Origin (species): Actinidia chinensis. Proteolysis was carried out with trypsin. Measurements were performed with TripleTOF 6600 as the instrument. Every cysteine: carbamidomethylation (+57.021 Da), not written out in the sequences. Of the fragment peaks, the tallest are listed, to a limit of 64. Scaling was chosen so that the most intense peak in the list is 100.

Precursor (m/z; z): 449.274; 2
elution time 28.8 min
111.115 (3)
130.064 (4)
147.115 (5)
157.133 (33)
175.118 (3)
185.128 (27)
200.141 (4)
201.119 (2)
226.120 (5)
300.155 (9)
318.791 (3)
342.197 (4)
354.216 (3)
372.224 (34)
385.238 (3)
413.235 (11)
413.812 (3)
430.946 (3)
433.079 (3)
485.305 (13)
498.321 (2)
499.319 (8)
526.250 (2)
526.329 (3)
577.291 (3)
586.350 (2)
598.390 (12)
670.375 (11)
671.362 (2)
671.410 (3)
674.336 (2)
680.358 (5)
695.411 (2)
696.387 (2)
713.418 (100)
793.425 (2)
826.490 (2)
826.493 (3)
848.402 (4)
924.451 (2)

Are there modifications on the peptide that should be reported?
Modifications to report: none.

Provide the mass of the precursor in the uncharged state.
Result 896.533 Da; calc: (m/z − 1.00728) × 2.

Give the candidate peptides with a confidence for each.
- ALDLIPQK [firm, 99%]

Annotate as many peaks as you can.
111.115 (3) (?)
130.064 (4) (?)
147.115 (5) (y1)
157.133 (33) (a2)
175.118 (3) (?)
185.128 (27) (b2)
200.141 (4) (?)
201.119 (2) (?)
226.120 (5) (int. PQ)
300.155 (9) (b3)
318.791 (3) (?)
342.197 (4) (?)
354.216 (3) (y3-H2O)
372.224 (34) (y3)
385.238 (3) (?)
413.235 (11) (b4)
413.812 (3) (?)
430.946 (3) (?)
433.079 (3) (?)
485.305 (13) (y4)
498.321 (2) (?)
499.319 (8) (?)
526.250 (2) (?)
526.329 (3) (b5)
577.291 (3) (?)
586.350 (2) (?)
598.390 (12) (y5)
670.375 (11) (?)
671.362 (2) (?)
671.410 (3) (?)
674.336 (2) (?)
680.358 (5) (?)
695.411 (2) (y6-H2O)
696.387 (2) (y6-NH3)
713.418 (100) (y6)
793.425 (2) (?)
826.490 (2) (?)
826.493 (3) (y7)
848.402 (4) (?)
924.451 (2) (?)

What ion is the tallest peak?
The ion observed at m/z 713.418 is y6. It represents the last 6 residues (DLIPQK), charge 1+.

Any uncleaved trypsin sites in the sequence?
None present.